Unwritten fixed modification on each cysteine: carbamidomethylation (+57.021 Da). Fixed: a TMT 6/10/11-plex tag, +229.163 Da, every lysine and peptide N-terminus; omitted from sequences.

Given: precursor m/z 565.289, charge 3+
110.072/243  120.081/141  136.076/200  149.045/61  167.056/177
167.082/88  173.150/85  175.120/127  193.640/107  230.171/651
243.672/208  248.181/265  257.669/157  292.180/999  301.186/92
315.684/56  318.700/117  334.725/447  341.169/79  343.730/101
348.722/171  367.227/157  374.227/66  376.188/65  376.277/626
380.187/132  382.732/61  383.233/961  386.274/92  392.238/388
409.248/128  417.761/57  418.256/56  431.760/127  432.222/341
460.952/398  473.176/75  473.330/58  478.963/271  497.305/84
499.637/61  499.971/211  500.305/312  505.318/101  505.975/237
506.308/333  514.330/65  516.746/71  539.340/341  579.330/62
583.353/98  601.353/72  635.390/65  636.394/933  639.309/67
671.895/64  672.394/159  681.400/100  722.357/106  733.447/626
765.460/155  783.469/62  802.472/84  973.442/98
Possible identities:
1. RQS(ph)IS(ph)PPYK (confidence 99%)
Modified residues: phosphorylation on S3 and phosphorylation on S5; Calculated mass: 1692.8407 Da; Share of listed intensity explained: 45%; Cleavages seen: 7 of 8; Protein match: Cyclin-dependent kinase 12 (Cdk12, Q14AX6); Position in protein: 271-279; Species: Mus musculus; Precursor neutral mass: 1692.845 Da
Assigned peaks: 292.180 is b3-H3PO4²⁺ | 636.394 is y3 | 230.171 is whole tag | 376.277 is y1 | 733.447 is y4 | 432.222 is b5-H3PO4²⁺ | 539.340 is y2 | 136.076 is immonium Y | 348.722 is b4-H3PO4²⁺ | 257.669 is b2²⁺ | 367.227 is y4²⁺ | 318.700 is y3²⁺ | 193.640 is b1²⁺ | 583.353 is b3-H3PO4 | 386.274 is b1 | 497.305 is b2-NH3 | 802.472 is y5-H3PO4 | 341.169 is b3²⁺ | 514.330 is b2

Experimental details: Sample source (organism): Mus musculus. The study examines signaling changes underlying beta-cell dysfunction in obese diabetic db/db mice and their recovery toward a normal phenotype when moved from a hyperglycemic to a euglycemic environment. Pancreatic islets from db/db and wild-type mice were profiled by TMT-based quantitative phosphoproteomics and sialylated N-glycopeptide proteomics. Sample details: strain: C57BL/6J; material: pancreatic islets.